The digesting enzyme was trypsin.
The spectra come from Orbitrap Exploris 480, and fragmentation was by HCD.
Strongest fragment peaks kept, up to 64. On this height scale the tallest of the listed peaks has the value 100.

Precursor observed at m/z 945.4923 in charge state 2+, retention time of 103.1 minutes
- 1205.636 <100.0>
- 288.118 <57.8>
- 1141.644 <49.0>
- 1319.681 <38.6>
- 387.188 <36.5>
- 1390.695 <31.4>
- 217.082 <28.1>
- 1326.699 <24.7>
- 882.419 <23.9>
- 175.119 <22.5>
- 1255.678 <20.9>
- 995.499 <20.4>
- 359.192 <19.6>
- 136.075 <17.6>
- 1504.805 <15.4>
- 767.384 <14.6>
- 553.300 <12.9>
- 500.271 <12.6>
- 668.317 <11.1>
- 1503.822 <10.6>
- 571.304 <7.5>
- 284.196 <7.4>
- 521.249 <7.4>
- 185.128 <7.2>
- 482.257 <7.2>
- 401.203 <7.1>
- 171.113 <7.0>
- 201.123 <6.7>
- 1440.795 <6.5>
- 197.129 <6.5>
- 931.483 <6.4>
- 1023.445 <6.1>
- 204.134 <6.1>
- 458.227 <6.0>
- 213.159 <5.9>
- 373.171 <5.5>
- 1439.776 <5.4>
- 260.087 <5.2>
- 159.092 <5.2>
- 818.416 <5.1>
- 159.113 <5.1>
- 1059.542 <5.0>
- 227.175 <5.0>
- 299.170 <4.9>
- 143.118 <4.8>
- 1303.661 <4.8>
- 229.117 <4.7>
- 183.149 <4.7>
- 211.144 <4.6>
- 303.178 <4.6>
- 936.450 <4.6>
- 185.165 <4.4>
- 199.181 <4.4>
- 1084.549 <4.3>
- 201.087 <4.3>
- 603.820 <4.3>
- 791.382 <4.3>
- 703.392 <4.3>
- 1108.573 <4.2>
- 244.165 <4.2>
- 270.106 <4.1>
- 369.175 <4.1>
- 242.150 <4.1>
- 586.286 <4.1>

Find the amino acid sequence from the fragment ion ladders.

The precursor at m/z 945.4923 with charge 2+ has a neutral mass of 1888.970 Da.

y ladder as read from the C-terminus, with water plus a proton (19.018) as the base:
y1 175.119: +156.101 = R
y2 303.178: +128.059 = Q
y4 521.249: +218.071 = a gap (could be A + M(+15.99), or M + S, in either order)
y6 767.384: +246.135 = a gap (could be F + V, in either order)
y7 882.419: +115.035 = D
y8 995.499: +113.080 = L/I
y9 1108.573: +113.074 = L/I
y10 1205.636: +97.063 = P
y11 1319.681: +114.045 = N
Going from the last y ion to the whole peptide (MH+): 570.30 = unidentified residues

From a start of one proton (1.007), the b ions read from the N-terminal end:
b2 217.082: +216.075 = a gap (could be C + L/I, or D + T, or E + S, in either order)
b3 288.118: +71.036 = A
b4 387.188: +99.070 = V
b5 500.271: +113.083 = L/I
b6 571.304: +71.033 = A

From these steps alone: [216.075]AVLANPLLD[246.135][218.071]QR. Each L may be isoleucine.

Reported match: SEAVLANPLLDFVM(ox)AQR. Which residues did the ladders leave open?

Gap 216.075 -> SE (216.075)
Gap 246.135 -> FV (246.137)
Gap 218.071 -> M(ox)A (218.073)
The whole peptide comes to 1888.972 Da, against 1888.970 measured.

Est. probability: 0.99
Peak annotations: internal AV-CO = 143.12; internal AV = 171.11; y1 = 175.12; internal PL-CO = 183.15; internal LA = 185.13; internal VL-CO = 185.17; internal LL-CO = 199.18; internal EA = 201.09; internal LD-CO = 201.12; internal PL = 211.14; internal VL = 213.16; b2 = 217.08; internal LL = 227.18; internal LD = 229.12; b3-H2O = 270.11; internal AVL = 284.20; b3 = 288.12; internal LAN = 299.17; y2 = 303.18; a4 = 359.19; b4-H2O = 369.18; b4 = 387.19; b5-H2O = 482.26; b5 = 500.27; y4 = 521.25; b6-H2O = 553.30; b6 = 571.30; b7-NH3 = 668.32; y6-CH4SO = 703.39; y6 = 767.38; y7-CH4SO = 818.42; y7 = 882.42; y8 = 995.50; y9 = 1108.57; y10-CH4SO = 1141.64; y10 = 1205.64; y11-CH4SO = 1255.68; y11 = 1319.68